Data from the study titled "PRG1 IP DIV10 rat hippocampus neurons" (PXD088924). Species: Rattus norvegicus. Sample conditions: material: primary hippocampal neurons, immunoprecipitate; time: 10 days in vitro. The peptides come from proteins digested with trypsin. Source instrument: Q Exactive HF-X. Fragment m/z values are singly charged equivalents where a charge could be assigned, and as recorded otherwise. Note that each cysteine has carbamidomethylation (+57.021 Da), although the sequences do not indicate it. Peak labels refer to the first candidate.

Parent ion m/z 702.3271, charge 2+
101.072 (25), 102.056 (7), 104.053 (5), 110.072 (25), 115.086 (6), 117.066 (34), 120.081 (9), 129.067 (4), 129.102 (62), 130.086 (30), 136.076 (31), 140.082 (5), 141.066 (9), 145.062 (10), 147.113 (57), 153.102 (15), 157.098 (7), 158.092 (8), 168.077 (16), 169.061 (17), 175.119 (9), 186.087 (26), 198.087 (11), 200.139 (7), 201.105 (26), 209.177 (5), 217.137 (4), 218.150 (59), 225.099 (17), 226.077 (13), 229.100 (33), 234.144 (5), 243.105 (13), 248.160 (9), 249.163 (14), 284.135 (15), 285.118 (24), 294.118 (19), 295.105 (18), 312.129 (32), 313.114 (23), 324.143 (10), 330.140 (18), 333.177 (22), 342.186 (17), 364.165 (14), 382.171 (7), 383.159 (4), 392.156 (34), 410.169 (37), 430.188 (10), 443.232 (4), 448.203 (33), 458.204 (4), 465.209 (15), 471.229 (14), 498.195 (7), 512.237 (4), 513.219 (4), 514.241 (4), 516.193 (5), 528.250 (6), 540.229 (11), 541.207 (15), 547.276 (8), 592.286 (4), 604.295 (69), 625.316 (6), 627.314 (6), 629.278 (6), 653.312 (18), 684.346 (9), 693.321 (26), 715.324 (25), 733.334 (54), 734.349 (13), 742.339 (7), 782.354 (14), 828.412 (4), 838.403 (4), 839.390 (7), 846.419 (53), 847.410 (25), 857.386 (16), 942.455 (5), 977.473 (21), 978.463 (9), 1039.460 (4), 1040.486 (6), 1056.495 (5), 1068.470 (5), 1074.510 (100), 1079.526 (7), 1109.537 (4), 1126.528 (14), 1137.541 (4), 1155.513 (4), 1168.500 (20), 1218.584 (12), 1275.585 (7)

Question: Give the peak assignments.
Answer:
a1+ 101.072
E immonium 102.056
M immonium 104.053
int GS-CO 117.066
y1-H2O+ 129.102
y1-NH3+ 130.086
int GS 145.062
y1+ 147.113
int GV 157.098
a2+ 158.092
b2-H2O+ 168.077
b2-NH3+ 169.061
b2+ 186.087
y2-H2O+ 200.139
int PM-CO 201.105
y2+ 218.150
b3-H2O+ 225.099
int PM 229.100
b3+ 243.105
b4-H2O+ 312.129
b4-NH3+ 313.114
b4+ 330.140
y3+ 333.177
int PMI 342.186
b5-NH3+ 410.169
y4-H2O+ 430.188
y4+ 448.203
int PMIE 471.229
int PMIEG 528.250
b6-H2O+ 540.229
b6-NH3+ 541.207
y5+ 547.276
y6+ 604.295
int PMIEGV 627.314
b7-H2O+ 653.312
parent-H2O++ 693.321
y7-H2O+ 715.324
y7+ 733.334
b8-H2O+ 782.354
y8-H2O+ 828.412
y8+ 846.419
b9+ 857.386
y9+ 977.473
y10-H2O+ 1056.495
y10+ 1074.510
b12-H2O+ 1168.500
y12+ 1218.584
y13+ 1275.585

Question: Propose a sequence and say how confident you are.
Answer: QGGSPMIEGVDDAK
Posterior probability: 0.99

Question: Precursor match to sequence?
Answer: Taking 702.3272 as the calculated m/z, the error equals -0.1 ppm.

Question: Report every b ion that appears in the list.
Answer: b2, b3, b4 and b9.

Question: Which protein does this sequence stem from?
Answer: Unconventional myosin-Va (Myo5a, Q9QYF3), residues 290 to 303.

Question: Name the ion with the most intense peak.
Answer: m/z 1074.510 is due to y10+, that is, the last 10 residues (PMIEGVDDAK), charge 1+.